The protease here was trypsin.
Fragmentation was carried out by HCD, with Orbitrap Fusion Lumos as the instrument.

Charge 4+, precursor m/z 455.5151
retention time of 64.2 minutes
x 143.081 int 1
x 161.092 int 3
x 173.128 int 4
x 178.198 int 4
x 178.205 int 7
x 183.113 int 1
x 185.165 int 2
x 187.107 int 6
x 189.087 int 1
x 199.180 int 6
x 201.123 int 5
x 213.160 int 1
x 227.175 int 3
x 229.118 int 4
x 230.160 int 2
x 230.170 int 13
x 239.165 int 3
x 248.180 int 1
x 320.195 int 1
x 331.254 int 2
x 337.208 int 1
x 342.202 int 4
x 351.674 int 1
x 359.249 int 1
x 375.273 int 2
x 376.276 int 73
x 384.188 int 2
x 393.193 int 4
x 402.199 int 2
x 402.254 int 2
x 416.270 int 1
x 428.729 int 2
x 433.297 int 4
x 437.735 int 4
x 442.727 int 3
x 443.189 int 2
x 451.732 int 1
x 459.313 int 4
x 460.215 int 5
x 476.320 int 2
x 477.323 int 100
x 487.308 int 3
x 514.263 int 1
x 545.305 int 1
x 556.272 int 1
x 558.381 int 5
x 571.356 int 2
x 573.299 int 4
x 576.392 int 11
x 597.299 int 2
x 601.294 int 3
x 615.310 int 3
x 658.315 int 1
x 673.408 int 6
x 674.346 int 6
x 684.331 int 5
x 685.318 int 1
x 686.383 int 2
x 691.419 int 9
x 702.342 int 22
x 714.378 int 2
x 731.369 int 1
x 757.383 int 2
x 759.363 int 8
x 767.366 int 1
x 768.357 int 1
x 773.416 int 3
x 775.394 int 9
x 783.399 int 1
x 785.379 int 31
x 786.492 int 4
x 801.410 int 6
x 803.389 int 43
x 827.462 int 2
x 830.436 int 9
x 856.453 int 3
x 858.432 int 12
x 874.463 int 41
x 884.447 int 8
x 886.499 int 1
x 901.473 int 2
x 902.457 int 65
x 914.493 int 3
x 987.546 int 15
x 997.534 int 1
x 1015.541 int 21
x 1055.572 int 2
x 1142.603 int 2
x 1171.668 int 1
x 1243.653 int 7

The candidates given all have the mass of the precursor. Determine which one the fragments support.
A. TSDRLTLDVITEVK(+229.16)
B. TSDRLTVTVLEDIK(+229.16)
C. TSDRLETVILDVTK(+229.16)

C
The b and y ions that match come to 7 for A, 8 for B and 16 for C.

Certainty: confident
Fragment matches: 161.092 = a2 | 173.128 = int(TV-CO) | 183.113 = int(TV-H2O) | 185.165 = int(VI-CO) | 189.087 = b2 | 199.180 = int(IL-CO) | 201.123 = int(TV) | 213.160 = int(VI) | 227.175 = int(IL) | 229.118 = int(LD) | 230.160 = y2-H2O²⁺ | 230.170 = whole tag | 239.165 = y2²⁺ | 337.208 = y4-H2O²⁺ | 342.202 = int(ILD) | 351.674 = b6²⁺ | 359.249 = y1-NH3 | 376.276 = y1 | 393.193 = b7-H2O²⁺ | 402.199 = b7²⁺ | 442.727 = b8-H2O²⁺ | 443.189 = b4-NH3 | 451.732 = b8²⁺ | 459.313 = y2-H2O | 460.215 = b4 | 477.323 = y2 | 514.263 = int(DRLE) | 545.305 = a5 | 556.272 = b5-NH3 | 558.381 = y3-H2O | 573.299 = b5 | 576.392 = y3 | 673.408 = y4-H2O | 674.346 = a6 | 684.331 = b6-H2O | 685.318 = b6-NH3 | 691.419 = y4 | 702.342 = b6 | 775.394 = a7 | 785.379 = b7-H2O | 786.492 = y5-H2O | 803.389 = b7 | 874.463 = a8 | 884.447 = b8-H2O | 902.457 = b8 | 987.546 = a9 | 997.534 = b9-H2O | 1015.541 = b9 | 1243.653 = b11